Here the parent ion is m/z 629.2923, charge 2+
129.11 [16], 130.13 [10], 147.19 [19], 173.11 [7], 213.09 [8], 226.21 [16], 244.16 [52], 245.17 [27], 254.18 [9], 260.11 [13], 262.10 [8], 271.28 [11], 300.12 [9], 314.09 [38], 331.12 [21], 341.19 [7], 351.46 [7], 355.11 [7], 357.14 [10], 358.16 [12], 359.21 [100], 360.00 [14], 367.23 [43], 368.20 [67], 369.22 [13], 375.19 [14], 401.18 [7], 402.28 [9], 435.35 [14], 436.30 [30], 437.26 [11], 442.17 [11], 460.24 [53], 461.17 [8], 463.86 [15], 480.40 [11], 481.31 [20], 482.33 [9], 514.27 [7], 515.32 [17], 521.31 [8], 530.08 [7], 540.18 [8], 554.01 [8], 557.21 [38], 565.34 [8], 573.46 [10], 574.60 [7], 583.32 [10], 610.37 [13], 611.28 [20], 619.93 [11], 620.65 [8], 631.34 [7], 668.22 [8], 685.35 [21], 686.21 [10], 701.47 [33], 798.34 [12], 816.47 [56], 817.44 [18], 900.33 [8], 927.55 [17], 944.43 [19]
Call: (-17.03)-QAMQDAGLTPDK - high, 99%
Elemental formula: C52H84N14O20S
Calculated mass: 1256.5707 Da
Precursor error: -0.5 ppm
Share of listed intensity explained: 50%
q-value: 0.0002
Protein match: Chaperone protein DnaK (dnaK, B8I305)
Protein's organism: Ruminiclostridium cellulolyticum
What each peak is: 147.19: y1, 262.10: y2, 359.21: y3, 460.24: y4, 573.46: y5, 701.47: y7, 351.46: y7(2+), 816.47: y8, 944.43: y9, 314.09: b3, 442.17: b4, 557.21: b5, 685.35: b7, 798.34: b8, 129.11: y1-H2O, 244.16: y2-H2O, 341.19: y3-H2O, 540.18: b5-NH3, 611.28: b6-NH3, 668.22: b7-NH3, 461.17: y4+i, 686.21: b7+i, 817.44: y8+i

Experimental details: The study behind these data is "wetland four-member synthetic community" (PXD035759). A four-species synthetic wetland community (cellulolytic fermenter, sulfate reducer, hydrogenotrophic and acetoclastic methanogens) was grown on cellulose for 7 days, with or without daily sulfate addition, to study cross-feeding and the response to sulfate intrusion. Conditions of this sample: organism: Ruminiclostridium cellulolyticum + Desulfovibrio vulgaris + Methanospirillum hungatei + Methanosaeta concilii; strain: H10 + Hildenborough + JF-1 + GP6; material: cells (quad-culture cell pellet); medium: modified VM medium with 10 g/L cellulose. Proteolysis: trypsin. The fragmentation method was HCD, and the measurements were made on LTQ Orbitrap Elite. Low-resolution MS/MS; allow 0.5 m/z on fragment masses.